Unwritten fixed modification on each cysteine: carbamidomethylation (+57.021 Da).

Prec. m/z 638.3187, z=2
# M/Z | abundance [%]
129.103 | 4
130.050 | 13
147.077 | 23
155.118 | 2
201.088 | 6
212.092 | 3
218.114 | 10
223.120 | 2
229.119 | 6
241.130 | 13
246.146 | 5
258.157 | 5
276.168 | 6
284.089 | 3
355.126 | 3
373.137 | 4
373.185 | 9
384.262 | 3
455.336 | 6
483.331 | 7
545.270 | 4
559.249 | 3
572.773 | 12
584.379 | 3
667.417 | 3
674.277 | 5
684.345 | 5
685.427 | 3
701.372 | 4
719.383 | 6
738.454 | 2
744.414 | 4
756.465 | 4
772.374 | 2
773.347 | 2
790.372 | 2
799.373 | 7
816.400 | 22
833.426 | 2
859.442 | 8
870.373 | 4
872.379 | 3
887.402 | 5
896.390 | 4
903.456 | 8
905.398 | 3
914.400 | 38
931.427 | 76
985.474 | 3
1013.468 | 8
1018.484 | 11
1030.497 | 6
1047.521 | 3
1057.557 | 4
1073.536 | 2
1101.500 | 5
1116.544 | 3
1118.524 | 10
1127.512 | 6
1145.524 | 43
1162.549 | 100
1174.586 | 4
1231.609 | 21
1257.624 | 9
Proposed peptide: TRDATRDDVNL
Assignment confidence: 99%
Alternatives: n/a
Modified residues: none
Molecular formula: C50H86N18O21
Theoretical neutral mass: 1274.6215 Da
Mass error: +1.1 ppm
Bond coverage: 9 of 10
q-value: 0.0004
Observed mass: 1274.623 Da
Fragment matches: 246.146 is y2; 903.456 is y8; 1018.484 is y9; 1174.586 is y10; 258.157 is b2; 373.185 is b3; 545.270 is b5; 701.372 is b6; 816.400 is b7; 931.427 is b8; 1030.497 is b9; 572.773 is b10++; 229.119 is y2-NH3; 241.130 is b2-NH3; 684.345 is b6-NH3; 799.373 is b7-NH3; 914.400 is b8-NH3; 1013.468 is b9-NH3; 1127.512 is b10-NH3

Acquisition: Origin (species): Caenorhabditis elegans. Sample details: strain: syp-4::ha(ie29); gfp::cosa-1(meIs8); genotype: HA-tagged SYP-4, GFP-tagged COSA-1; material: meiotic nuclei from germline; time: young adult (48 hours after L1); medium: peptone-enriched nematode growth medium with E. coli OP50; treatment: bait: anti-HA antibody (SYP-4::HA); extract: anti-HA immunoprecipitation, in-gel digestion. The protease used was chymotrypsin.